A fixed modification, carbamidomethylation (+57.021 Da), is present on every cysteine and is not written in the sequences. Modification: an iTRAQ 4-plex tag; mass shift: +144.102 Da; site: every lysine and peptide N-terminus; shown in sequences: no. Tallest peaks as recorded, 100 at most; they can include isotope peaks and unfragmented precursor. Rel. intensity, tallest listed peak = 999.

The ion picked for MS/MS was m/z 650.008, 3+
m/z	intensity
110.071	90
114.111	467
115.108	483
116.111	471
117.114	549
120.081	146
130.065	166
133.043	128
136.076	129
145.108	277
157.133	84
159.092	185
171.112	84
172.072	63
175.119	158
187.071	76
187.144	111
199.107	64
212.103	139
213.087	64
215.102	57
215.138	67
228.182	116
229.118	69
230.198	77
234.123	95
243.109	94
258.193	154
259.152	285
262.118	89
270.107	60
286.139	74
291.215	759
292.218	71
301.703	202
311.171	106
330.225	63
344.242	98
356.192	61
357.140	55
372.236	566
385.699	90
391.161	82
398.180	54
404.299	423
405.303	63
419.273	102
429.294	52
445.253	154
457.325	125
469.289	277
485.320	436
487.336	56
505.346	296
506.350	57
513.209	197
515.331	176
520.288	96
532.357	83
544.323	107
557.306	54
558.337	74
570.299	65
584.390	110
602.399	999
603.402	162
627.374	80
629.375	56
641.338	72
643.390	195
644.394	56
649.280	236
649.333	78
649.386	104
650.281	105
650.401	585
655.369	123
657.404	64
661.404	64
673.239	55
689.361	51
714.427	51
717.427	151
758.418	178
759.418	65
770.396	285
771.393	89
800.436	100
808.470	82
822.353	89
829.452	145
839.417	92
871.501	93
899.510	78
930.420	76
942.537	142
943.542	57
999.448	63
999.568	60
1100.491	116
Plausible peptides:
1. LPNWDCSTLDPTIK [99%]
Formula: C81[13C]6H138N20[15N]2O26S; Monoisotopic mass: 1947.0015 Da; Intensity explained: 49%; Backbone bonds with an ion: 10 of 13; Taxon: Mus musculus; Measured neutral mass: 1947.002 Da; Stretches of unproven order: P2-N3, S7-L9
Peak annotations:
114.11,tag reporter
115.11,tag reporter
116.11,tag reporter
117.11,tag reporter
133.04,Imm-C(cam)
145.11,whole tag
159.09,Imm-W
230.20,a(1)
258.19,b(1)
291.22,y(1)
292.22,y(1) isotope
301.70,y(4)++
398.18,internal PNW
404.30,y(2)
405.30,y(2) isotope
469.29,b(3)
487.34,y(3)-H2O
505.35,y(3)
506.35,y(3) isotope
513.21,internal PNWD
584.39,y(4)-H2O
602.40,y(4)
603.40,y(4) isotope
627.37,a(4)
655.37,b(4)
673.24,internal PNWDC
717.43,y(5)
770.40,b(5)
771.39,b(5) isotope
930.42,b(6)
999.45,b(7)-H2O
1100.49,b(8)-H2O

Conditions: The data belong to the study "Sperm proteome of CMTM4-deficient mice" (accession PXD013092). Organism(s): Mus musculus. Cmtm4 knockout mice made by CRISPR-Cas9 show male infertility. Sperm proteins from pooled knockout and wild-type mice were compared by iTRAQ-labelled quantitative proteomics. Experimental condition: material: sperm; itraq mix: Cmtm4 knockout and wild type. Protease: trypsin. The instrument was Q Exactive.